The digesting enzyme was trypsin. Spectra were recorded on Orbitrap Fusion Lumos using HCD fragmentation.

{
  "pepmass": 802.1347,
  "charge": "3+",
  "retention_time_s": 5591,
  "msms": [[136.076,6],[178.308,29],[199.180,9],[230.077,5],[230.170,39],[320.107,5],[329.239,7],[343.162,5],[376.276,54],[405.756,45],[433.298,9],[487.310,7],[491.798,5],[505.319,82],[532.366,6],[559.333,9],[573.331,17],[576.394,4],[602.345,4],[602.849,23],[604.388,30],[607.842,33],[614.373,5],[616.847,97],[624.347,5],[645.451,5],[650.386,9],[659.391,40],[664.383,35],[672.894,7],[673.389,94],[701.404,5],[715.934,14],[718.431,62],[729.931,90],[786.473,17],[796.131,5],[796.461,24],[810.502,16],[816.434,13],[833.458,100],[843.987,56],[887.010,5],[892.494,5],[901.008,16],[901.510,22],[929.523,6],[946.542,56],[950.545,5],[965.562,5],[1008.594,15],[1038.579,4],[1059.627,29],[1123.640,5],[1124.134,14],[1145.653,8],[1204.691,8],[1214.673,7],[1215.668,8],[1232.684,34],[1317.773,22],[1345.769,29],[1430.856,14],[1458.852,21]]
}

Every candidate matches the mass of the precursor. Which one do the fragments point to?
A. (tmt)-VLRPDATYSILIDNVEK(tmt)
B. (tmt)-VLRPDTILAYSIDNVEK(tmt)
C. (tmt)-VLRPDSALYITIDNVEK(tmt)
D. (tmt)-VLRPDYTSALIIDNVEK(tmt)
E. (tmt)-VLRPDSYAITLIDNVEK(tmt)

A.

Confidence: confident
What each peak is: y5 (833.458), b9 2+ (616.847), b10 2+ (673.389), b11 2+ (729.931), y2 (505.319), y4 (718.431), y6 (946.542), b13 2+ (843.987), y1 (376.276), b5 2+ (405.756), intact tag (230.170), b10-H2O 2+ (664.383), b9 (1232.684), b9-H2O 2+ (607.842), y3 (604.388), b10 (1345.769), y7 (1059.627), prec-NH3 3+ (796.461), b14 2+ isotope (901.510), a10 (1317.773), b11 (1458.852), b12 2+ (786.473), b8 2+ (573.331), b14 2+ (901.008), b5 (810.502), a11 (1430.856), y5-NH3 (816.434), b9-NH3 (1215.668), b8 (1145.653), a9 (1204.691), y2-H2O (487.310), b9-H2O (1214.673), b1 (329.239), immonium Y (136.076), y6-NH3 (929.523), b7-NH3 (965.562), prec-H2O 3+ (796.131), y4-NH3 (701.404), b15 2+ (950.545), b7 2+ (491.798), int IDN (343.162), b14-NH3 2+ (892.494), int DN (230.077), y16 2+ (1038.579)